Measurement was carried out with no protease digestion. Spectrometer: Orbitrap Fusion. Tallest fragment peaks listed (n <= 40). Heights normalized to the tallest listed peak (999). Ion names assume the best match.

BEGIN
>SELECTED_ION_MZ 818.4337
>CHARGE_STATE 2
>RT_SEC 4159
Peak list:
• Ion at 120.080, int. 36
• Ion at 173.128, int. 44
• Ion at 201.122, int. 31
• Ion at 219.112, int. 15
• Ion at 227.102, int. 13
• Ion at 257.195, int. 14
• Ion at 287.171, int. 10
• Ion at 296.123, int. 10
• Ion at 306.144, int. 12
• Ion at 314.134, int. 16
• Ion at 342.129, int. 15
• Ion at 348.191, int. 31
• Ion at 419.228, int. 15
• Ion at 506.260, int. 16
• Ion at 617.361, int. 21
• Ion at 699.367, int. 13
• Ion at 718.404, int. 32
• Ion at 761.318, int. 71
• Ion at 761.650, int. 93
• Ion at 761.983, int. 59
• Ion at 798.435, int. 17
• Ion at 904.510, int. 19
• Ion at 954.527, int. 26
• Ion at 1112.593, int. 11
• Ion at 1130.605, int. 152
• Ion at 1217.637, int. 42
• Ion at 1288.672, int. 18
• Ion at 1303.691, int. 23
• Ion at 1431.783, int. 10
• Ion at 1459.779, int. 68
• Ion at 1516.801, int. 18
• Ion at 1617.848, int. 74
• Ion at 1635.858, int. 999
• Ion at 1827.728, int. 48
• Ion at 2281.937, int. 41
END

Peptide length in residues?
Number of residues: 17.

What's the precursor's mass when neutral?
1634.853 Da, where the mass equals 2 times (m/z − 1.00728).

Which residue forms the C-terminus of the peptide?
Threonine, T.

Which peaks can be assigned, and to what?
617.36 is y7, 718.40 is y8 +T, 904.51 is y10 +SV, 1130.61 is y12 +PE, 1217.64 is y13 +S, 1288.67 is y14 +A, 201.12 is b2 +SI, 348.19 is b3 +F, 419.23 is b4 +A, 506.26 is b5 +S, 1303.69 is b13, 1459.78 is b15 +GV, 1516.80 is b16 +G, 1112.59 is y12-H2O, 173.13 is a2, 1431.78 is a15, 1635.86 is p, 287.17 is int. TGK, 296.12 is int. SPE-H2O, 306.14 is int. FAS, 314.13 is int. SPE, 120.08 is imm F

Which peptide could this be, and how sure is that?
SIFASPESVTGKVGVGT
Estimated probability: 0.99
Could also be: nothing close

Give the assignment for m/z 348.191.
The ion observed at m/z 348.191 is b3. It represents the first 3 residues (SIF), charge 1+.

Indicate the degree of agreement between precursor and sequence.
Error in ppm: +0.8 (calculated m/z 818.4331).